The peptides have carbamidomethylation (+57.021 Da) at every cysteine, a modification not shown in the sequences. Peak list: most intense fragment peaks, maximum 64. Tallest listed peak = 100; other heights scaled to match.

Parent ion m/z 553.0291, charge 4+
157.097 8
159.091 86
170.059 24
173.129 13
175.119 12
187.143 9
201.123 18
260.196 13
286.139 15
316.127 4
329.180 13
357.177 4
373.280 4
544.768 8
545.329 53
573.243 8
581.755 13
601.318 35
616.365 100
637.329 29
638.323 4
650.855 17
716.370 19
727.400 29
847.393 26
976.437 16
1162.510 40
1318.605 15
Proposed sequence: GVWEFRLEEGDFQAGDLIK
P(correct): 0.90
Runners-up: none in contention
Calculated mass: 2208.0851 Da
Cleavages seen: 6 of 18
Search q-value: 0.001
Source protein: Large ribosomal subunit protein uL3 (rplC, Q88QN5)
Protein positions: 79-97
Species: Pseudomonas putida
Order not shown by the fragments: G1-V2, W3-D11, F12-Q13, G15-D16, I18-K19
Interpreted peaks: 157.097 is b(2) | 159.091 is immonium W | 187.143 is y(3)^2 | 260.196 is y(2) | 286.139 is int GDL | 316.127 is int WE | 357.177 is int AGDL | 373.280 is y(3) | 545.329 is y(5) | 616.365 is y(6) | 727.400 is y(7)-17 | 1318.605 is b(11)

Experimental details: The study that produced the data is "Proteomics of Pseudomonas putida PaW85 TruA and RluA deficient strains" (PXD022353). The origin of the sample is Pseudomonas putida KT2440. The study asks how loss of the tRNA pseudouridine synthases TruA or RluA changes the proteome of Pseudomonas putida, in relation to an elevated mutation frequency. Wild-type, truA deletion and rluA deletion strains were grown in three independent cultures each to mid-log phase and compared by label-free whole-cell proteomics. Sample conditions: strain: PaW85 (KT2440 isogenic); material: whole cells; genotype: rluA deletion; medium: M9 glucose + casamino acids; time: mid-log phase. Protein cleavage by trypsin. Instrument: LTQ Orbitrap XL.